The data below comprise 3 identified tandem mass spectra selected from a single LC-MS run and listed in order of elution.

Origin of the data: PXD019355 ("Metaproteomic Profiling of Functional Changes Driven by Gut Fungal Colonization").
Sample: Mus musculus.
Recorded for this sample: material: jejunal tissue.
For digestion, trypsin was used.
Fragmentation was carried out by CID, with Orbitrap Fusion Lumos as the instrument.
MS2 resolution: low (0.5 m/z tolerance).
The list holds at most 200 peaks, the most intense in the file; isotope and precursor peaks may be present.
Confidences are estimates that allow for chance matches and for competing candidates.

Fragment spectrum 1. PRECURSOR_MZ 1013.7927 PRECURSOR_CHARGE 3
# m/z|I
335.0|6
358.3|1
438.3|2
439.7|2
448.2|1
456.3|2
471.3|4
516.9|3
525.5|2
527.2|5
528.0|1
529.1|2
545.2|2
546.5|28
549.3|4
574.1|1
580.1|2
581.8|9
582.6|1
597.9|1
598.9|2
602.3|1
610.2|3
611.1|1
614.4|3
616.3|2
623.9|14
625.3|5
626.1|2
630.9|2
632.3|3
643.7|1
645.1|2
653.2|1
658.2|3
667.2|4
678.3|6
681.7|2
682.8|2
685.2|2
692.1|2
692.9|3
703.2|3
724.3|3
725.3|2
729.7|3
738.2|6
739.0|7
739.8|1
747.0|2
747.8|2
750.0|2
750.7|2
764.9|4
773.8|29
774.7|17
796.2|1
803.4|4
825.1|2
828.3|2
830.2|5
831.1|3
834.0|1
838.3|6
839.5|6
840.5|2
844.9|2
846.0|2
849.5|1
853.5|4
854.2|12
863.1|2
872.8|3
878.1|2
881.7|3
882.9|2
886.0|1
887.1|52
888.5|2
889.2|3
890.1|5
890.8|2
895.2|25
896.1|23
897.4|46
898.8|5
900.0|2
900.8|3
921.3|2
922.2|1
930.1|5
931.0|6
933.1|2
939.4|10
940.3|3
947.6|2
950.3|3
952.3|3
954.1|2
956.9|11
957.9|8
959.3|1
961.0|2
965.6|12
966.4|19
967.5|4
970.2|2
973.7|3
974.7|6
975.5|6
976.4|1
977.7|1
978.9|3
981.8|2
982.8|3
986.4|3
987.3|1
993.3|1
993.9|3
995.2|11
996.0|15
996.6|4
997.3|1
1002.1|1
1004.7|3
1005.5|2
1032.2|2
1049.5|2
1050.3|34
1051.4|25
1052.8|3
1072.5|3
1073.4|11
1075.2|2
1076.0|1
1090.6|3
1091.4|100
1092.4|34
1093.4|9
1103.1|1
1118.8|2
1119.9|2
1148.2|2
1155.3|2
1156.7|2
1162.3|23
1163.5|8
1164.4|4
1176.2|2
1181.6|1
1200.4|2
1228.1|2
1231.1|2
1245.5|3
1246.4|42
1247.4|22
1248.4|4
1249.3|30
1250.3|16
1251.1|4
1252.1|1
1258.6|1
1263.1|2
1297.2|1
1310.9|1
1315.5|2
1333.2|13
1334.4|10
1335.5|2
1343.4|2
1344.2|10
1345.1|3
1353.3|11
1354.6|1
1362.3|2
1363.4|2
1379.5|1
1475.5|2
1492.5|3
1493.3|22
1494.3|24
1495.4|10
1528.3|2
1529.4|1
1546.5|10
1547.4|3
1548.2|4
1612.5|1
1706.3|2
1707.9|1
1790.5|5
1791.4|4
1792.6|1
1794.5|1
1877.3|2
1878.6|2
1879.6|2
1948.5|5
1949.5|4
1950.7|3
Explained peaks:
mz,ion
335.0,y2 +C[+57.0215]R
549.3,y4 +TI
678.3,y5 +E
838.3,y6 +C[+57.0215]
895.2,y7 +G
1091.4,y9 +PV
546.5,y9(2+)
1162.3,y10 +A
581.8,y10(2+)
1249.3,y11 +S
681.7,y12(2+) +L
1546.5,y14 +PS
773.8,y14(2+)
854.2,y15(2+) +C[+57.0215]
897.4,y16(2+) +S
996.0,y18(2+) +PV
471.3,b2 +[+229.1629]-QL
890.1,b6
1050.3,b7 +C[+57.0215]
1246.4,b9 +PV
623.9,b9(2+)
1493.3,b11 +SC[+57.0215]
939.4,b15(2+)
1353.3,b23(2+)
1475.5,b11-H2O
887.1,b14-H2O(2+)
965.6,b16-H2O(2+)
1073.4,y9-H2O or b18(2+)
1333.2,b10 or y24-NH3(2+)
1051.4,b7 isotope
1092.4,y9 isotope
1163.5,y10 isotope
1247.4,b9 isotope
1250.3,y11 isotope
1494.3,b11 isotope
1547.4,y14 isotope
Best candidate: [+229.1629]-QLC[+57.0215]GDSC[+57.0215]PVSC[+57.0215]PSLSAPVGC[+57.0215]ETIC[+57.0215]R (very strong, 99%)
PTMs: a TMT 6/10/11-plex tag on the N-terminus, carbamidomethylation on C3, carbamidomethylation on C7, carbamidomethylation on C11, carbamidomethylation on C20 and carbamidomethylation on C24
Monoisotopic mass: 3038.3591 Da

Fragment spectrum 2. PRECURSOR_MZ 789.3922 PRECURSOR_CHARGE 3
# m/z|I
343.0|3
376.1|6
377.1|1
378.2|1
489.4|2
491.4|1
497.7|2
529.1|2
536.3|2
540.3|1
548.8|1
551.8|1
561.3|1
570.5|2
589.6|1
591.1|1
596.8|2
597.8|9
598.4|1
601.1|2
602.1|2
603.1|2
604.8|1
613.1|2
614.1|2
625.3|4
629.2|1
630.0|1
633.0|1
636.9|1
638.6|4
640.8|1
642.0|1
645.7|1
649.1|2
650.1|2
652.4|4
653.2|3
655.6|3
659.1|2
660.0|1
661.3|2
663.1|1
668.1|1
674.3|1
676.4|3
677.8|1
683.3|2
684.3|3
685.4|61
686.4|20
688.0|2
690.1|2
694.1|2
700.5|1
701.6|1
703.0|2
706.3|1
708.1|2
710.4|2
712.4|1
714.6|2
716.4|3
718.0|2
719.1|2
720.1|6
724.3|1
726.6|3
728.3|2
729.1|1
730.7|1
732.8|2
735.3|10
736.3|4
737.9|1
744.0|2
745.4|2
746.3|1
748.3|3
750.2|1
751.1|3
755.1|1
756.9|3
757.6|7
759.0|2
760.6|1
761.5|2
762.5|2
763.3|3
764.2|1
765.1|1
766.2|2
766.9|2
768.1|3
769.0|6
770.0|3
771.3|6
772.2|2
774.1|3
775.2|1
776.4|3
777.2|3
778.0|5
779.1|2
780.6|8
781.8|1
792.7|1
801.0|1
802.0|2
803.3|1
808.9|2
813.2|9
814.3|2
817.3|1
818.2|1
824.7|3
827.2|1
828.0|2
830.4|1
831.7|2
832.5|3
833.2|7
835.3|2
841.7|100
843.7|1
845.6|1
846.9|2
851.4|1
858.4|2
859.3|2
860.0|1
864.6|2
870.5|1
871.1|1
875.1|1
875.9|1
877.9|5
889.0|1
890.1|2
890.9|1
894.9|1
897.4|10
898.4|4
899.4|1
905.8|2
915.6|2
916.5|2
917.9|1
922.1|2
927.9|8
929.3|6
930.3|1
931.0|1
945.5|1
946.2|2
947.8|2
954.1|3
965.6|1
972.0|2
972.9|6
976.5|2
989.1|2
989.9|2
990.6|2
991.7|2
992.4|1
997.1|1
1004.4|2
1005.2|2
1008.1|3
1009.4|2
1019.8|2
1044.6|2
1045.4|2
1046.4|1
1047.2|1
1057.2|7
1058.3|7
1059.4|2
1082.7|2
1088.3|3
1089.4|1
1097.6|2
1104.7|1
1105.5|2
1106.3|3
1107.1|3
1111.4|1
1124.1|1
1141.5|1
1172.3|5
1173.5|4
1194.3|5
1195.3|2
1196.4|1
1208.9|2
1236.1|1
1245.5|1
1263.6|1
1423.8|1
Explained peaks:
mz,ion
813.2,y6
1057.2,y8 +ED
1194.3,y9 +H
597.8,y9(2+)
735.3,y11(2+) +FQ
841.7,y13(2+) +PD
343.0,b1 +[+229.1629]-I
685.4,b4 +LND
897.4,b6 +PD
1172.3,b8 +FQ
686.4,b4 isotope
814.3,y6 isotope
898.4,b6 isotope
1173.5,b8 isotope
1195.3,y9 isotope
Best candidate: [+229.1629]-ILNDPDFQHEDYNFLTR (very strong, 99%)
PTMs: a TMT 6/10/11-plex tag on the N-terminus
Monoisotopic mass: 2365.1542 Da

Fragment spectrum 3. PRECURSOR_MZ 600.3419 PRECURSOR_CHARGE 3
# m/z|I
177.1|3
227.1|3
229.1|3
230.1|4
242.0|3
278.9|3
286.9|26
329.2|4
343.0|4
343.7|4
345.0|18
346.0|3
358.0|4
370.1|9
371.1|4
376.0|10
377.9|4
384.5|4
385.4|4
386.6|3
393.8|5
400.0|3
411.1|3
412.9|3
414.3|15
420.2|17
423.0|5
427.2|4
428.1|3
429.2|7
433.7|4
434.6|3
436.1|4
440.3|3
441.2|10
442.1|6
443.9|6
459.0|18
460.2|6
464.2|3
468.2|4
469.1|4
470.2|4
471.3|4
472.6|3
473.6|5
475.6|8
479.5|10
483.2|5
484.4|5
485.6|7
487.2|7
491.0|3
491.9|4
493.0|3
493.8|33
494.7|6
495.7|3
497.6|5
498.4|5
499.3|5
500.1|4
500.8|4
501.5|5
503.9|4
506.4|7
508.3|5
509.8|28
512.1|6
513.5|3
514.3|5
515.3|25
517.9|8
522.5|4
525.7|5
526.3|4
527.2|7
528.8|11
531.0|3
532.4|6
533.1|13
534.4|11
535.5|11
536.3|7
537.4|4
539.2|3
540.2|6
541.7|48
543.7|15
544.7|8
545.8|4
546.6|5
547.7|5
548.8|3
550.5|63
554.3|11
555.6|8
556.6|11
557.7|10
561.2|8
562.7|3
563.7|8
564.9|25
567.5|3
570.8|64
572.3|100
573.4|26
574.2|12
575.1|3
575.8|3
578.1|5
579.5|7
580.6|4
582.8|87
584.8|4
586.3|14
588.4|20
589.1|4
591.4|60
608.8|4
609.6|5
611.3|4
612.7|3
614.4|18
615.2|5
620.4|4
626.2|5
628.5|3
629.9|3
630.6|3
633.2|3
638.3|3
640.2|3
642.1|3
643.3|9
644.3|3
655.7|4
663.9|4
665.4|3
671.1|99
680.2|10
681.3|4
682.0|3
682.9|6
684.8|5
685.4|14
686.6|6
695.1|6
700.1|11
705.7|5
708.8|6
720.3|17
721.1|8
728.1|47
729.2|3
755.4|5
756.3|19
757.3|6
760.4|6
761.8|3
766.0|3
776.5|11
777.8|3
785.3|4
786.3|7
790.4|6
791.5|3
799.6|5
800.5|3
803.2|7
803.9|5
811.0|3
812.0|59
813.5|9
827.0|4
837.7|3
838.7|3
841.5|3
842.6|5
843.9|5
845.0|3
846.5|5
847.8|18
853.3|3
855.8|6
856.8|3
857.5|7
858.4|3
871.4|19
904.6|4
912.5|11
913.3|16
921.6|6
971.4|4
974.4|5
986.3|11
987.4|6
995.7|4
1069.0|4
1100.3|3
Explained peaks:
mz,ion
177.1,y2 +SA
345.0,y4 +PA
459.0,y5 +N
813.5,y8 +LQL
414.3,b2 +[+229.1629]-LA
515.3,b3 +T
685.4,b5 +GI
857.5,b7 +TA
493.8,b8(2+) +E
550.5,b9(2+) +L
614.4,b10(2+) +Q
671.1,b11(2+) +L
728.1,b12(2+) +N
776.5,b13(2+) +P
812.0,b14(2+) +A
441.2,y5-H2O
554.3,b4-H2O or y6-H2O
572.3,y6 or b4
460.2,y5 isotope
686.6,b5 isotope
858.4,b7 isotope
Best candidate: [+229.1629]-LATGITAELQLNPASA (strong, 90%)
PTMs: a TMT 6/10/11-plex tag on the N-terminus
Monoisotopic mass: 1798.0039 Da